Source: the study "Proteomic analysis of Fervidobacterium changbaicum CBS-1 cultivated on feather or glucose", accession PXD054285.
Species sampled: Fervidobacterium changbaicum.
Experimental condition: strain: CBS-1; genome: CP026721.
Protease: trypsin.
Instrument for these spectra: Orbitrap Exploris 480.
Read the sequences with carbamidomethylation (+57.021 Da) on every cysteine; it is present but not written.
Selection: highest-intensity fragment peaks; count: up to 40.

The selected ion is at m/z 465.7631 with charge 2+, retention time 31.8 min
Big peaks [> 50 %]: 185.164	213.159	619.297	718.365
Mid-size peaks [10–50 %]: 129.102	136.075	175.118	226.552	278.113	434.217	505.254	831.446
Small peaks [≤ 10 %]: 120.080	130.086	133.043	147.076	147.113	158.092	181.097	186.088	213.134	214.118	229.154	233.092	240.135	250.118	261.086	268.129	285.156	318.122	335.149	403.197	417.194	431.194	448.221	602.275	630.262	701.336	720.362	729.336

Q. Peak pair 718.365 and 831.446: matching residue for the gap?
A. Observed 113.081, residue mass 113.084, matched to leucine or isoleucine (L/I).

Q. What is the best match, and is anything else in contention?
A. VLVNAVCR
Certainty: 99%

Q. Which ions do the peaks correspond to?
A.
175.118  y1 +R
335.149  y2 +C
434.217  y3 +V
505.254  y4 +A
619.297  y5 +N
718.365  y6 +V
831.446  y7 +L
213.159  b2 +VL
158.092  y1-NH3
318.122  y2-NH3
417.194  y3-NH3
602.275  y5-NH3
701.336  y6-NH3
185.164  a2
186.088  internal NA
214.118  internal VN
285.156  internal VNA
133.043  imm(C(cam))

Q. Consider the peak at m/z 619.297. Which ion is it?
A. The ion y5 gives the peak at m/z 619.297; it corresponds to the last 5 residues (NAVCR), charge 1+.